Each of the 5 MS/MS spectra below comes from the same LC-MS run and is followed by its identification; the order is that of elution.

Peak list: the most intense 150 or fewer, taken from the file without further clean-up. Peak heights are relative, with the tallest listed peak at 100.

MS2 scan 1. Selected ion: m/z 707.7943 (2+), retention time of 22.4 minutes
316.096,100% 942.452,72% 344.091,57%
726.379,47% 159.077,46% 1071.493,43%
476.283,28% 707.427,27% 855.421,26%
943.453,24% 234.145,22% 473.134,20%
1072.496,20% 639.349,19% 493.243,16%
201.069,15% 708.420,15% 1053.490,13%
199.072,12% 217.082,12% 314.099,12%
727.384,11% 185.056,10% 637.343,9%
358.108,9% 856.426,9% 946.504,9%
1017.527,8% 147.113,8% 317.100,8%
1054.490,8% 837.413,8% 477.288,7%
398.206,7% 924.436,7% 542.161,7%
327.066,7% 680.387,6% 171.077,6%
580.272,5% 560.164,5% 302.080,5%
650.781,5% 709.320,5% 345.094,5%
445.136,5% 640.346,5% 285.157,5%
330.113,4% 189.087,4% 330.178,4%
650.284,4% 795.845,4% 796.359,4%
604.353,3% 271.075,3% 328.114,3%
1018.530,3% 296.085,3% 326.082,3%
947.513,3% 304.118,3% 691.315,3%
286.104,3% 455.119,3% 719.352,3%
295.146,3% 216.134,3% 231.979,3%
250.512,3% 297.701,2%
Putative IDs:
#1 DC[+125.0477]ESESYK[+114.0429]SK (90%)
Matched peaks: 147.113 = y1; 189.087 = ES-CO internal; 199.072 = ES-H2O internal; 216.134 = y2-H2O; 217.082 = ES internal; 234.145 = y2; 316.096 = a2; 317.100 = a2 M+1; 326.082 = b2-H2O; 330.113 = C[+125.0477]E-CO internal; 330.178 = K[+114.0429]S internal; 344.091 = b2; 345.094 = b2 M+1; 358.108 = C[+125.0477]E internal; 445.136 = a3; 455.119 = b3-H2O; 473.134 = b3; 476.283 = y3; 477.288 = y3 M+1; 493.243 = SYK[+114.0429] internal; 560.164 = b4; 580.272 = SYK[+114.0429]S internal; 639.349 = y4; 640.346 = y4 M+1; 650.284 = y9(2+); 650.781 = y9(2+) M+1; 726.379 = y5; 727.384 = y5 M+1; 837.413 = y6-H2O; 855.421 = y6; 856.426 = y6 M+1; 924.436 = y7-H2O; 942.452 = y7; 943.453 = y7 M+1; 1053.490 = y8-H2O; 1054.490 = y8-H2O M+1; 1071.493 = y8; 1072.496 = y8 M+1

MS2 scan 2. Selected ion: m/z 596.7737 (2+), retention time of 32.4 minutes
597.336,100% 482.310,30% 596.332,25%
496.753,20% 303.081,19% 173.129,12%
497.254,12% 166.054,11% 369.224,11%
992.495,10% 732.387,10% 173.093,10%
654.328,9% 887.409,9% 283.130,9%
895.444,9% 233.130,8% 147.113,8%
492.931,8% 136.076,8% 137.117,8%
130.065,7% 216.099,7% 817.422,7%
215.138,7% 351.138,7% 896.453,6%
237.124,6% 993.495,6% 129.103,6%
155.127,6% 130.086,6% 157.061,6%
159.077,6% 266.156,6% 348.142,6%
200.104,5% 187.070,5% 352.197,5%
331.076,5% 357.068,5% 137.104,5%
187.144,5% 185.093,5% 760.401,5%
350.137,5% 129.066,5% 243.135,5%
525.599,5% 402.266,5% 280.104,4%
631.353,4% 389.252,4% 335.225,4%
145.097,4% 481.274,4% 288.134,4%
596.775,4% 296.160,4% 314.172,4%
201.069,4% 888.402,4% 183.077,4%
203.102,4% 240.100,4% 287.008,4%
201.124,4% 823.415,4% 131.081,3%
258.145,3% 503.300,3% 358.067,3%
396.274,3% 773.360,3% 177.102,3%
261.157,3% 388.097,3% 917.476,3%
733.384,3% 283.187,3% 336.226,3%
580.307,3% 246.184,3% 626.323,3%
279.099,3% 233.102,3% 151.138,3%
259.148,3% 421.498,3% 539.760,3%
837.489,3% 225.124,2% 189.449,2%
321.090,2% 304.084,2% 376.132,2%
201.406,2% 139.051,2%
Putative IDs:
#1 C[+125.0477]FGEQNK[+114.0429]K (90%)
Organism: Homo sapiens
Matched peaks: 129.103 = y1-H2O; 130.086 = y1-NH3; 147.113 = y1; 201.069 = a1; 348.142 = a2; 376.132 = b2; 389.252 = y2; 503.300 = y3; 596.775 = p(2+); 631.353 = y4; 760.401 = y5; 817.422 = y6

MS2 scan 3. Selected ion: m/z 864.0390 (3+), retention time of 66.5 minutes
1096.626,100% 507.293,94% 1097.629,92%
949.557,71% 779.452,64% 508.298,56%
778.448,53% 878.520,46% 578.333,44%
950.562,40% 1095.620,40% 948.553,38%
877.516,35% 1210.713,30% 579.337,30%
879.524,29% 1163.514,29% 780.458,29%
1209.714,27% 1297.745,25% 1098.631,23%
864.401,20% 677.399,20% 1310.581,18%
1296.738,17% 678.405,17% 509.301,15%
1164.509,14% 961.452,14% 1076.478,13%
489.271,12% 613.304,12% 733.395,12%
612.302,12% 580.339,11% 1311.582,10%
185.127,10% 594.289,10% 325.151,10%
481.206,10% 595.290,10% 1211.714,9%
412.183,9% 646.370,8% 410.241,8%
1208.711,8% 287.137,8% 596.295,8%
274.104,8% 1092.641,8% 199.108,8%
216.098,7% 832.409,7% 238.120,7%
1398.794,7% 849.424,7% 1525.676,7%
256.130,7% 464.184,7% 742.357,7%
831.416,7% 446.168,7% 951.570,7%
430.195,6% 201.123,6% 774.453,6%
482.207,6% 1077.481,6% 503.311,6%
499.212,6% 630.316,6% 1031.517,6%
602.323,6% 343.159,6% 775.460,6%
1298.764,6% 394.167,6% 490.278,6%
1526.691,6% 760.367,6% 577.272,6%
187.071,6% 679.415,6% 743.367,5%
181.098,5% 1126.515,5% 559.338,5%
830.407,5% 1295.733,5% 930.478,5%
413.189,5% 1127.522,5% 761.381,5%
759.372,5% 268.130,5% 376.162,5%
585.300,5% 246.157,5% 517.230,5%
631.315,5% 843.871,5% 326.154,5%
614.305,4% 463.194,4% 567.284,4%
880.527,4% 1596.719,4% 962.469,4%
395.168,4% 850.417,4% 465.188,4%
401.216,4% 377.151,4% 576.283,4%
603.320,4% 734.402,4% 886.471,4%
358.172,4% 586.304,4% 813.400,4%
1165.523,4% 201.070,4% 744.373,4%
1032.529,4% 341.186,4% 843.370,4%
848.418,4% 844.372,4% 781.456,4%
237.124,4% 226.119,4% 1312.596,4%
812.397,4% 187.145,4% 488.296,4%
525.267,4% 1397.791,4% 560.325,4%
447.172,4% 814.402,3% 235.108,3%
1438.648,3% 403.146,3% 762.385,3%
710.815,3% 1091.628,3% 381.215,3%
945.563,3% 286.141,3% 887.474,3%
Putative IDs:
#1 SGEEDFESLASQFSDC[+125.0477]SSAK[+114.0429]AR (90%)
Organism: Homo sapiens
Matched peaks: 246.157 = y2; 274.104 = b3; 403.146 = b4; 488.296 = y3; 559.338 = y4; 646.370 = y5; 710.815 = y11-H2O(2+); 733.395 = y6; 734.402 = y6 M+1; 961.452 = y7; 1076.478 = y8; 1077.481 = y8 M+1; 1163.514 = y9; 1164.509 = y9 M+1; 1165.523 = y9 M+2; 1310.581 = y10; 1311.582 = y10 M+1; 1312.596 = y10 M+2; 1438.648 = y11; 1525.676 = y12; 1526.691 = y12 M+1; 1596.719 = y13

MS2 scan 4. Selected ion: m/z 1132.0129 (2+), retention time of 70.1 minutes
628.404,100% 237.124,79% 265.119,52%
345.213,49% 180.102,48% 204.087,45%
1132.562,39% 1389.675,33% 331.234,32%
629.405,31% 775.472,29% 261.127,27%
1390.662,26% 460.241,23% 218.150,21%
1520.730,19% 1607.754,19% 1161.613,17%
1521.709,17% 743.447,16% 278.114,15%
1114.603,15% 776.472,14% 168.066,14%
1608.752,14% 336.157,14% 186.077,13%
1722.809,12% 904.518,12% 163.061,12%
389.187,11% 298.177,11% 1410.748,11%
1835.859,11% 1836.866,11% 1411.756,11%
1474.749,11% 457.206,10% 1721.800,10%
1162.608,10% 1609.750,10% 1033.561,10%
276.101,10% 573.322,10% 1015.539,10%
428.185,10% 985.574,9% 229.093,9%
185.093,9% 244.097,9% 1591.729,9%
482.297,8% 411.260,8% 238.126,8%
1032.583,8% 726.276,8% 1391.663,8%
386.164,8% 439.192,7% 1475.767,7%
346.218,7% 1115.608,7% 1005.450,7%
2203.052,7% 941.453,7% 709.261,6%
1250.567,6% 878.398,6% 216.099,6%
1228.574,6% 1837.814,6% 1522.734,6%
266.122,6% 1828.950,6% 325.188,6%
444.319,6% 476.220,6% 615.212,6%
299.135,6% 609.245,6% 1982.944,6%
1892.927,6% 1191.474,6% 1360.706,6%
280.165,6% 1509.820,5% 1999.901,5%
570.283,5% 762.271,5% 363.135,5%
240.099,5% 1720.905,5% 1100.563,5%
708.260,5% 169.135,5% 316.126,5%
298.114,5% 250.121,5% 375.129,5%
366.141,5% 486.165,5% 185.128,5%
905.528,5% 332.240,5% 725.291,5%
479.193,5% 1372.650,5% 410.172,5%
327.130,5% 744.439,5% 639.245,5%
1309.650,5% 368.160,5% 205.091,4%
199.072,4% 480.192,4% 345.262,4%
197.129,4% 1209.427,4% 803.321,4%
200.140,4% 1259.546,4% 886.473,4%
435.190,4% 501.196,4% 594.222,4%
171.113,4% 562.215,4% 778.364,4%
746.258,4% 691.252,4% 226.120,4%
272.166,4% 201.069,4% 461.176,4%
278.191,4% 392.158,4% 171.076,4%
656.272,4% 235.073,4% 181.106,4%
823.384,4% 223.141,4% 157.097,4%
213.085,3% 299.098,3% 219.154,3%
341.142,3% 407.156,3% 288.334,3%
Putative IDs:
#1 TYYNNSMC[+125.0477]EQEFPSILAK (90%)
Organism: Homo sapiens
Matched peaks: 157.097 = PS-CO internal; 185.093 = PS internal; 185.128 = LA internal; 200.140 = y2-H2O; 218.150 = y2; 219.154 = y2 M+1; 229.093 = NN internal; 237.124 = a2; 238.126 = a2 M+1; 250.121 = YN-CO internal; 265.119 = b2; 266.122 = b2 M+1; 278.114 = YN internal; 280.165 = PSI-H2O internal; 298.114 = NNS-H2O internal; 298.177 = PSI internal; 316.126 = NNS internal; 331.234 = y3; 332.240 = y3 M+1; 392.158 = YNN internal; 410.172 = b3-H2O; 411.260 = PSIL internal; 428.185 = b3; 444.319 = y4; 479.193 = YNNS internal; 482.297 = PSILA internal; 486.165 = C[+125.0477]EQ internal; 615.212 = C[+125.0477]EQE internal; 628.404 = y6; 629.405 = y6 M+1; 639.245 = b5-NH3; 656.272 = b5; 725.291 = b6-H2O; 726.276 = b6-NH3; 775.472 = y7; 776.472 = y7 M+1; 904.518 = y8; 905.528 = y8 M+1; 1015.539 = y9-NH3; 1032.583 = y9; 1161.613 = y10; 1162.608 = y10 M+1; 1372.650 = y11-NH3; 1389.675 = y11; 1520.730 = y12; 1607.754 = y13; 1608.752 = y13 M+1; 1609.750 = y13 M+2; 1721.800 = y14; 1722.809 = y14 M+1; 1835.859 = y15; 1836.866 = y15 M+1

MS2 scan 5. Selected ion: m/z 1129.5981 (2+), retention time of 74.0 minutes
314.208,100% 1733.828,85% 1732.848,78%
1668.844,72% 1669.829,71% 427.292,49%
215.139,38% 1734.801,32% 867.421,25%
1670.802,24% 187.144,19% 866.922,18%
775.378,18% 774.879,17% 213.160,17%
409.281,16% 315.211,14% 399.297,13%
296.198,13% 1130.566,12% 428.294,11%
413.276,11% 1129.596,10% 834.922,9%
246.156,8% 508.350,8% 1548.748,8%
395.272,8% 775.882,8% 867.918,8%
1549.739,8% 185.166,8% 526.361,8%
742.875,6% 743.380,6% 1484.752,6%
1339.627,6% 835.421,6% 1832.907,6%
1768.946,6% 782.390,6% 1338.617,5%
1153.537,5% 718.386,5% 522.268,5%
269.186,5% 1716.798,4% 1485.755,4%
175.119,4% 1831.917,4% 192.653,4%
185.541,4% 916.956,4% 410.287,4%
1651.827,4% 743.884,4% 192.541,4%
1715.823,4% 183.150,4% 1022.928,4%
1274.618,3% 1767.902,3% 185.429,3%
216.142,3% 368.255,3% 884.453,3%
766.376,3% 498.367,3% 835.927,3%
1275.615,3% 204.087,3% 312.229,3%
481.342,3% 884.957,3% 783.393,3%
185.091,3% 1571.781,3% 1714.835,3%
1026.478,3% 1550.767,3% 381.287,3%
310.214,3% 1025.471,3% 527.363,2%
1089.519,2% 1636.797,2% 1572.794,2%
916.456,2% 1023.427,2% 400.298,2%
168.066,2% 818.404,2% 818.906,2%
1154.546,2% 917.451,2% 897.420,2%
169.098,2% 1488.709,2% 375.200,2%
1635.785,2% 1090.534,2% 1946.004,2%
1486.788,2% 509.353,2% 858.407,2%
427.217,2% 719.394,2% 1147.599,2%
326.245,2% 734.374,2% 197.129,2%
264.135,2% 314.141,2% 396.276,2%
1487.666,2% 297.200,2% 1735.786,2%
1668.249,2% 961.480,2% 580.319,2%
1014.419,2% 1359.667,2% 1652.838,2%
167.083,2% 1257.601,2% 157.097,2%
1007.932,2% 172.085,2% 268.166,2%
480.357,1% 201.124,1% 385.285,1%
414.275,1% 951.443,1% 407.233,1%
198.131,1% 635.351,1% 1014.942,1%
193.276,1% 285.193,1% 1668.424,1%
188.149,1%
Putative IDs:
#1 TIVLVPSPLGQQQDM[Oxidation]IFEAR (99%)
PTMs: oxidation on M15 | Chemical formula: C100H164N26O31S | Error: +1.8 ppm | Cleavages seen: 16 of 19 | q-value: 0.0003 | Organism: Homo sapiens
Matched peaks: 157.097 = PS-CO internal; 167.083 = PS-H2O internal; 175.119 = y1; 185.091 = PS internal; 185.166 = IV-CO internal; 187.144 = a2; 188.149 = a2 M+1; 197.129 = b2-H2O; 213.160 = IV internal; 215.139 = b2; 216.142 = b2 M+1; 246.156 = y2; 268.166 = PLG internal; 296.198 = b3-H2O; 297.200 = b3-H2O M+1; 310.214 = LVP internal; 312.229 = VLV internal; 314.208 = b3; 315.211 = b3 M+1; 326.245 = IVL internal; 375.200 = y3; 399.297 = a4; 400.298 = a4 M+1; 409.281 = b4-H2O; 410.287 = b4-H2O M+1; 427.292 = b4; 428.294 = b4 M+1; 498.367 = a5; 508.350 = b5-H2O; 509.353 = b5-H2O M+1; 522.268 = y4; 526.361 = b5; 527.363 = b5 M+1; 635.351 = y5; 718.386 = y6-CH4SO; 719.394 = y6-CH4SO M+1; 742.875 = y13-CH4SO(2+); 743.380 = y13-CH4SO(2+) M+1; 743.884 = y13-CH4SO(2+) M+2; 774.879 = y13(2+); 775.378 = y13(2+) M+1; 775.882 = y13(2+) M+2; 782.390 = y6; 783.393 = y6 M+1; 818.404 = y14(2+); 818.906 = y14(2+) M+1; 834.922 = y15-CH4SO(2+); 835.421 = y15-CH4SO(2+) M+1; 835.927 = y15-CH4SO(2+) M+2; 858.407 = y15-NH3(2+); 866.922 = y15(2+); 867.421 = y15(2+) M+1; 867.918 = y15(2+) M+2; 884.453 = y16-CH4SO(2+); 884.957 = y16-CH4SO(2+) M+1; 897.420 = y7; 916.456 = y16(2+); 916.956 = y16(2+) M+1; 917.451 = y16(2+) M+2; 961.480 = y8-CH4SO; 1025.471 = y8; 1026.478 = y8 M+1; 1129.596 = p(2+); 1153.537 = y9; 1154.546 = y9 M+1; 1274.618 = y11-CH4SO; 1275.615 = y11-CH4SO M+1; 1338.617 = y11; 1339.627 = y11 M+1; 1484.752 = y13-CH4SO; 1485.755 = y13-CH4SO M+1; 1548.748 = y13; 1549.739 = y13 M+1; 1571.781 = y14-CH4SO; 1572.794 = y14-CH4SO M+1; 1635.785 = y14; 1636.797 = y14 M+1; 1668.844 = y15-CH4SO; 1714.835 = y15-H2O; 1715.823 = y15-NH3; 1732.848 = y15; 1767.902 = y16-CH4SO; 1831.917 = y16; 1832.907 = y16 M+1

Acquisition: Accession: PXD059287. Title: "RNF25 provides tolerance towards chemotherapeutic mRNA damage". organism=Homo sapiens. The study asks how cells tolerate RNA damage caused by the chemotherapeutic nucleoside analogue azacytidine, and identifies RNF25 as a resistance factor and GCN1/GCN2 as mediators of the integrated stress response. Triple-SILAC-labelled HAP1 cells of different genotypes (control AAVS, RNF25, GCN1 or GCN2 knockout) were treated with cytidine or azacytidine for 4 hours. Labels were pooled, and ubiquitylome (diGly) and phosphoproteome enrichments were analysed. Experimental condition: strain: HAP1; material: cells; dose: 5 µM; time: 4 hours; extract: diGly (ubiquitin remnant) peptide enrichment. The peptides come from proteins digested with trypsin. The fragmentation method was HCD, and the measurements were made on Q Exactive Plus.